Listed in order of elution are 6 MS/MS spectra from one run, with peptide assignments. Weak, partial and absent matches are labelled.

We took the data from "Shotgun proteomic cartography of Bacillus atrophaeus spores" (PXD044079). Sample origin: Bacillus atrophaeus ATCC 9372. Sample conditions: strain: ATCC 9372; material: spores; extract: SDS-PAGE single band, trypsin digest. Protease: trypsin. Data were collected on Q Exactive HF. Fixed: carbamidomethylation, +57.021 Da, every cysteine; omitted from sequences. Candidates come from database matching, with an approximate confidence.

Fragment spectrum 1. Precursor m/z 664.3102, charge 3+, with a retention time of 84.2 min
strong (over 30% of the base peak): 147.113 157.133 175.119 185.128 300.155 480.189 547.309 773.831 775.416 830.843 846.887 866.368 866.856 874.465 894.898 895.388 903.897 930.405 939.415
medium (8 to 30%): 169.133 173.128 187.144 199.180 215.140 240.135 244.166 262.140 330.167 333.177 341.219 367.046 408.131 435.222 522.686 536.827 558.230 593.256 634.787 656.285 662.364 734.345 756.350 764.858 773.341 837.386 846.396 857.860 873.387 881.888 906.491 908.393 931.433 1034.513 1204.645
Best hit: LADYEITDEKLDTIADK, carrying a calcium ion in place of two protons (+37.947 Da) at an undetermined site - good, 90%
Assigned peaks: y1 = 147.113, a2 = 157.133, b2 = 185.128, internal IT-CO = 187.144, internal IT = 215.140, y2 = 262.140, b3 = 300.155, internal ITD = 330.167, y3 = 333.177, y5 = 547.309, b11-H2O^2 = 656.285, y13-NH3^2 = 756.350, y13^2 = 764.858, b13^2 = 773.341, y7 = 775.416, y14-H2O^2 = 837.386, y14^2 = 846.396, y15-H2O^2 = 894.898, y15-NH3^2 = 895.388, y15^2 = 903.897, y16-H2O^2 = 930.405, y16^2 = 939.415

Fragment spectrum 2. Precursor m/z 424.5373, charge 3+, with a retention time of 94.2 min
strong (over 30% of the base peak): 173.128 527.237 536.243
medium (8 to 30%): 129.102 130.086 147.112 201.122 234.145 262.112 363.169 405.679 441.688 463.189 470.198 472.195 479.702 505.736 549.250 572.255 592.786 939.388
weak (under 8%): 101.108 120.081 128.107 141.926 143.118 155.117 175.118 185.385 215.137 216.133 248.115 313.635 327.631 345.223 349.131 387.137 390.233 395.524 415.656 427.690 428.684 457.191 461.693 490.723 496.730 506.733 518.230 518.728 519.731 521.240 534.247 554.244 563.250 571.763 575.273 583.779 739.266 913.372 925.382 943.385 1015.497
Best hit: SLLGNMVEGVSK plus a calcium ion in place of two protons (+37.947 Da), site not determined - good, 90%
Assigned peaks: imm(K) = 101.108, y1-H2O = 129.102, y1-NH3 = 130.086, y1 = 147.112, a2 = 173.128, b2 = 201.122, y2-H2O = 216.133, y2 = 234.145, y4 = 390.233, y11^3 = 395.524, y9^2 = 479.702, y10-H2O^2 = 527.237, y10^2 = 536.243, y11-H2O^2 = 583.779, y11^2 = 592.786, b9 = 939.388

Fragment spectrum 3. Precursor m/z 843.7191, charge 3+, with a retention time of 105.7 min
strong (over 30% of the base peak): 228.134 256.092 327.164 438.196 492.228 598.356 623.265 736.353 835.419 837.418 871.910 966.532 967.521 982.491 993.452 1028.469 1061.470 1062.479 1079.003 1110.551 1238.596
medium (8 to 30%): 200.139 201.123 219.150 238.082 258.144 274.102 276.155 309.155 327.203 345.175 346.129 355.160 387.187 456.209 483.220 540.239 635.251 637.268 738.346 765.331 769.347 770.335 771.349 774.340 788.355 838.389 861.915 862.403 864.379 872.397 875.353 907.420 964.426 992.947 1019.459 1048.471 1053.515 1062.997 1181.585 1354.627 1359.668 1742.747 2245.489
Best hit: EGSVTAGNAPGVNDGAGAFVLMSEEK, carrying a sodium ion in place of a proton (+21.982 Da) at an undetermined site - good, 90%
Assigned peaks: internal VT = 201.123, b3-H2O = 256.092, y2-H2O = 258.144, b3 = 274.102, y2 = 276.155, internal GSVT = 345.175, b4-H2O = 355.160, y3-H2O = 387.187, b5-H2O = 456.209, y4 = 492.228, y5 = 623.265, y6 = 736.353, b9-H2O = 769.347, b9-NH3 = 770.335, y7 = 835.419, y17^2 = 871.910, y18^2 = 907.420, y19^2 = 964.426, y8 = 982.491, y20^2 = 992.947, y20^2 M+1 = 993.452, y21-H2O^2 = 1019.459, y21^2 = 1028.469, y9 = 1053.515, y22^2 = 1079.003, y10 = 1110.551, y11 = 1181.585, y12 = 1238.596

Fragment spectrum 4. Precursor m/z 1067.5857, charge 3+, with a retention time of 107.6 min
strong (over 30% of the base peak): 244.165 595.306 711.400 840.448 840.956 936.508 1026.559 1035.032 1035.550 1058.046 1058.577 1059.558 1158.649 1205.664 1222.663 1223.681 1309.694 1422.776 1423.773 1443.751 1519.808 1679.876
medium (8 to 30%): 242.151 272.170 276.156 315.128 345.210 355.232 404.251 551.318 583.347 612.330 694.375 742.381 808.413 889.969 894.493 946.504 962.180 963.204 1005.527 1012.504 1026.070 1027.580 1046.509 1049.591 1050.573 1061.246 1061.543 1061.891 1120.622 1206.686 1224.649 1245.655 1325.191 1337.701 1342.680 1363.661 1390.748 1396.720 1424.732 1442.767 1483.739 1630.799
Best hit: GQEPITVRPGELLEPVSFEAIKQEFKEK with an M+2 precursor - good, 90%
Calculated monoisotopic mass: 3197.6972 Da
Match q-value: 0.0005
Assigned peaks: y2 = 276.156, b3 = 315.128, y3 = 404.251, y4 = 551.318, y12^2 = 742.381, y6 = 808.413, y14^2 = 840.448, y14^2 M+1 = 840.956, y7 = 936.508, b10 = 1035.550, y8 = 1049.591, p-NH3^3 = 1061.246, y9 = 1120.622, y23^2 = 1337.701, b13 = 1390.748, y11 = 1396.720, y25^2 = 1442.767, y12 = 1483.739, b14 = 1519.808, y14 = 1679.876

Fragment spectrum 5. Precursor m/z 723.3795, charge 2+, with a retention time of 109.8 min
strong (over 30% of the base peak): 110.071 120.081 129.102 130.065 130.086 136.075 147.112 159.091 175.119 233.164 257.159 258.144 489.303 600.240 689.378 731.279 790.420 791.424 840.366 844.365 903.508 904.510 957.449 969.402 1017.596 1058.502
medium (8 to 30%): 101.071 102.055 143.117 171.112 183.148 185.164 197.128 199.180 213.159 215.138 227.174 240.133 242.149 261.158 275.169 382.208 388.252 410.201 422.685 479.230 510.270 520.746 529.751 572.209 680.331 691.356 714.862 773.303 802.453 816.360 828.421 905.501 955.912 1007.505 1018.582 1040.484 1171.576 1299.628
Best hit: M[+15.9949]NIQD[-18.0106]MILTLQK - fair, 65%; MNIQD[-18.0106]M[+15.9949]ILTLQK - speculative, 20%
Same sequence; the site is what is uncertain.
Assigned peaks (top candidate): imm(Q) = 101.071, y1-H2O = 129.102, y1-NH3 = 130.086, y1 = 147.112, y2-H2O = 257.159, y2-NH3 = 258.144, y2 = 275.169, y3 = 388.252, y4 = 489.303, b5 = 600.240, p-NH3^2 = 714.862, b6 = 731.279, b7 = 844.365, b8 = 957.449, b9-H2O = 1040.484, b9 = 1058.502, b10 = 1171.576, b11 = 1299.628

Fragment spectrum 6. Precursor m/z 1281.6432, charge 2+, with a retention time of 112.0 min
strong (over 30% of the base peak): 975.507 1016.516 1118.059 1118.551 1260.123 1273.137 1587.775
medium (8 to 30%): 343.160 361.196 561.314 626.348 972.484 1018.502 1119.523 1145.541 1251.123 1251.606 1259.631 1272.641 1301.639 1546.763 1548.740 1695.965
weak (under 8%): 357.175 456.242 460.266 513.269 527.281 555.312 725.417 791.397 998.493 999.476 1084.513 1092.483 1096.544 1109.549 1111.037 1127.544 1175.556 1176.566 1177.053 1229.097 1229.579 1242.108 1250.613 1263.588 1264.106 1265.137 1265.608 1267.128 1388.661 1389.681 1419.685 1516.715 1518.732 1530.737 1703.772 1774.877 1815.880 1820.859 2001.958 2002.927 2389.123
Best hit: VLDGAVAVLDAQSGVEPQTETVWR, carrying a sodium ion in place of a proton (+21.982 Da) at an undetermined site - good, 90%
Assigned peaks: internal DGAV = 343.160, internal LDGA = 357.175, y2 = 361.196, b5 = 456.242, y3 = 460.266, b6 = 555.312, y4 = 561.314, b7 = 626.348, b8 = 725.417, y6 = 791.397, b10 = 975.507, y8-H2O = 998.493, y8-NH3 = 999.476, y8 = 1016.516, y21-NH3^2 = 1109.549, y21^2 = 1118.059, y9-H2O = 1127.544, y9 = 1145.541, y22^2 = 1175.556, p-H2O^2 = 1272.641, p-NH3^2 = 1273.137, y11 = 1301.639, y12 = 1388.661, y13 = 1516.715, b16 = 1546.763, y14 = 1587.775, y16-NH3 = 1820.859, b20 = 2001.958